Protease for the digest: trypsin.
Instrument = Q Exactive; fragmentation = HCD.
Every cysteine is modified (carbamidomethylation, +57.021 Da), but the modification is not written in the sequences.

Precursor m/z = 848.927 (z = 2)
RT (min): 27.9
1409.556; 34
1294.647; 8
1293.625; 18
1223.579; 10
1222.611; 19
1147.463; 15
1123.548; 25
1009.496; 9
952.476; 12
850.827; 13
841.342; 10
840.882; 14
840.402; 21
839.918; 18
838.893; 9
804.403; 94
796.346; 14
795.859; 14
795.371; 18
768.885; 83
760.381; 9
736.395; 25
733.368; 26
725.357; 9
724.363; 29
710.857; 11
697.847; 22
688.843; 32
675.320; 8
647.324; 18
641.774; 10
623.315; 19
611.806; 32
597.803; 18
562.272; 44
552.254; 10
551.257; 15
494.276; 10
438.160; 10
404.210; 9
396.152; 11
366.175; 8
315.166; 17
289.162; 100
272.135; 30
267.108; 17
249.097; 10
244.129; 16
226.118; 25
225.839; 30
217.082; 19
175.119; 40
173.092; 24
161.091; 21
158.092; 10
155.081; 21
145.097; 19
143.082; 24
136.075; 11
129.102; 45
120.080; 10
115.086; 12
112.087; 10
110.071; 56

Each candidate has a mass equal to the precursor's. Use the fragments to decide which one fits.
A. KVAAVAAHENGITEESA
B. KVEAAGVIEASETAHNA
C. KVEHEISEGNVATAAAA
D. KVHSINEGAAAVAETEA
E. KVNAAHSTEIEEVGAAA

C, KVEHEISEGNVATAAAA.

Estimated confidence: 99%
Peak identities: 110.071 is immonium H, 143.082 is y2-H2O+, 145.097 is int(AT-CO), 155.081 is int(AT-H2O), 161.091 is y2+, 173.092 is int(AT), 217.082 is int(SE), 226.118 is int(ATA-H2O), 244.129 is int(ATA), 249.097 is int(EH-H2O), 267.108 is int(EH), 315.166 is int(ATAA), 366.175 is int(VEH), 396.152 is int(EHE), 404.210 is y5+, 494.276 is b4+, 562.272 is b10++, 611.806 is b11++, 623.315 is b5+, 647.324 is b12++, 688.843 is b13-H2O++, 697.847 is b13++, 724.363 is b14-H2O++, 733.368 is b14++, 736.395 is b6+, 760.381 is b15-NH3++, 768.885 is b15++, 804.403 is b16++, 839.918 is precursor-H2O++, 840.402 is precursor-NH3++, 952.476 is b8+, 1009.496 is b9+, 1123.548 is b10+, 1222.611 is b11+, 1293.625 is b12+